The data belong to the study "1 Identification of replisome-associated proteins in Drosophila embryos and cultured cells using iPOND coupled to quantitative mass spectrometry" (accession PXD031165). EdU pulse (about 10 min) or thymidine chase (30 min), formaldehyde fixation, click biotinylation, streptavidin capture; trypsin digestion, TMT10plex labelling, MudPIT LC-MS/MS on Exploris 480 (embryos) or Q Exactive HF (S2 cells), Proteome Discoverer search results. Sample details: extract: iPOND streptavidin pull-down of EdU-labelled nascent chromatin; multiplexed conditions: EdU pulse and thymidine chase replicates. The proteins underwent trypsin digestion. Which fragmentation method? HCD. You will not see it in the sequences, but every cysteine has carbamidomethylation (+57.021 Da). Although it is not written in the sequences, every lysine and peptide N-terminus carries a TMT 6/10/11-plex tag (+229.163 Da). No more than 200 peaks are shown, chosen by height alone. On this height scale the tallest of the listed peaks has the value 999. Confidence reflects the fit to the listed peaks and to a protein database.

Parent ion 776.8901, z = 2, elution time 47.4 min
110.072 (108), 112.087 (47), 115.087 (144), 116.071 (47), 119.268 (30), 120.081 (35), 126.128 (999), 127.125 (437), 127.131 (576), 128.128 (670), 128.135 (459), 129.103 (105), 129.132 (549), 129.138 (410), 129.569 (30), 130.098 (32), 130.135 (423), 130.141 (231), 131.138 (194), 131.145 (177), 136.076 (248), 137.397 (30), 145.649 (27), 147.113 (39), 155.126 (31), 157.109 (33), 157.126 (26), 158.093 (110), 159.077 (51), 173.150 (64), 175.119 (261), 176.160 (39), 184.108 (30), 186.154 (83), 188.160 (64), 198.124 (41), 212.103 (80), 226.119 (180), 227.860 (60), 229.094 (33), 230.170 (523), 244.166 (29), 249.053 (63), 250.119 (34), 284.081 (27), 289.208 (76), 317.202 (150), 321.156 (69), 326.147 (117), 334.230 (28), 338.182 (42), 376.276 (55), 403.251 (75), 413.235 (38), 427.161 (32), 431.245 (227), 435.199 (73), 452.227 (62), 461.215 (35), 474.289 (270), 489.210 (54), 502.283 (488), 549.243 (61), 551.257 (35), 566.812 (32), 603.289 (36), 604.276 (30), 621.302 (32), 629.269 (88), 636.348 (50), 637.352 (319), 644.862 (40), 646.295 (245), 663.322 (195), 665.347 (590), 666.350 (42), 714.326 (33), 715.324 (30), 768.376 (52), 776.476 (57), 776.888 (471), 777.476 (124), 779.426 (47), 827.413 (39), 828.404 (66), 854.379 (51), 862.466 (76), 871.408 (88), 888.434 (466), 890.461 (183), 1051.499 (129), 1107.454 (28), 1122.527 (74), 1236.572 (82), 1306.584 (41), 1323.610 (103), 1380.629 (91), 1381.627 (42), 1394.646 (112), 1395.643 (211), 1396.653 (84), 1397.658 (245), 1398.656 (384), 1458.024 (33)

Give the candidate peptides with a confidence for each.
1. SNAYPQPNNYR (confidence 99%)

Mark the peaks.
112.087 R-NH3 immonium, 126.128 tag reporter, 127.125 tag reporter, 127.131 tag reporter, 128.128 tag reporter, 128.135 tag reporter, 129.132 tag reporter, 129.138 tag reporter, 130.135 tag reporter, 130.141 tag reporter, 131.138 tag reporter, 131.145 tag reporter, 136.076 Y immonium, 157.109 y1-H2O, 158.093 y1-NH3, 175.119 y1, 184.108 internal PN-CO, 198.124 internal PQ-CO, 212.103 internal PN, 226.119 internal PQ, 229.094 internal NN, 230.170 intact tag, 289.208 a1, 317.202 b1, 321.156 y2-NH3, 326.147 internal PNN, 338.182 y2, 403.251 a2, 413.235 b2-H2O, 431.245 b2, 435.199 y3-NH3, 452.227 y3, 474.289 a3, 489.210 internal PNNY, 502.283 b3, 549.243 y4-NH3, 551.257 internal PQPNN, 637.352 a4, 646.295 y5-NH3, 663.322 y5, 665.347 b4, 666.350 b4 isotope, 714.326 internal PQPNNY, 715.324 internal PQPNNY isotope, 768.376 prec-NH3^2, 776.888 prec^2, 862.466 a6, 871.408 y7-NH3, 888.434 y7, 890.461 b6, 1051.499 y8, 1122.527 y9, 1236.572 y10

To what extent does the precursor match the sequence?
The deviation from the calculated m/z of 776.8889 is +1.5 ppm.

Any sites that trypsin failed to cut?
No site was missed.

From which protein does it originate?
Pre-mRNA-splicing factor 38 (Dmel\CG1622, Q9VYE9), residues 270 to 280; the same sequence is also encoded elsewhere (other genes: 1).

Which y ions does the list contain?
y1, y2, y3, y5, y7, y8, y9 and y10.